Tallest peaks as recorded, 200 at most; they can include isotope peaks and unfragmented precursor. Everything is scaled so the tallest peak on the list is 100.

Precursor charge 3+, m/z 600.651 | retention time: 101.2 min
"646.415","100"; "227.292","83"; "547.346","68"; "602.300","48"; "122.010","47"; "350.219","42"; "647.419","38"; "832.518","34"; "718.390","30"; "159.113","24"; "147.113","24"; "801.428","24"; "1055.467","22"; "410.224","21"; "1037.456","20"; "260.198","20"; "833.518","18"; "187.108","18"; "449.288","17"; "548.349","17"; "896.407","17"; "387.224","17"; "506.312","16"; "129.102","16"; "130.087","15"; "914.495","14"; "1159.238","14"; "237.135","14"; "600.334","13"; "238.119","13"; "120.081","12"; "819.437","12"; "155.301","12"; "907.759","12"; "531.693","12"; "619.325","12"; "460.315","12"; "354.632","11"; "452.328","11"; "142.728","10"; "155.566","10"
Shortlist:
  VLHVGPDTC[Methylthio]SVVSSLLK (prob. 0.99)
Mods: methylthio (MMTS) blocking on C9; Elemental formula: C78H134N20O24S2; Calculated monoisotopic mass: 1798.9321 Da; Explained intensity: 64%; Cleavages seen: 12 of 16; Source protein: Probable pectin methylesterase CGR2 (CGR2, Q9M2Y6); Neutral mass: 1798.931 Da
Explained peaks:
y1: 147.11
y2: 260.20
y4: 460.32
y5: 547.35
y6: 646.42
y8: 832.52
b3: 350.22
b4: 449.29
b5: 506.31
b7: 718.39
b8: 819.44
b8++: 410.22
b10: 1055.47
y1-H2O: 129.10
y1-NH3: 130.09
b8-H2O: 801.43
b10-H2O: 1037.46
SV-CO internal: 159.11
SV internal: 187.11
HV internal: 237.14
VSSL internal: 387.22
y5 isotope: 548.35
y6 isotope: 647.42
y8 isotope: 833.52

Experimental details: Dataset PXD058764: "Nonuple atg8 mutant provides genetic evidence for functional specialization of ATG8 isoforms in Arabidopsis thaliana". Taxonomy: Arabidopsis thaliana. Sample details: strain: Col-0; material: seedlings, 7-day-old; extract: streptavidin pull-down of biotinylated proteins, on-bead trypsin digest. Digest: trypsin. Acquisition: HCD on Orbitrap Exploris 480.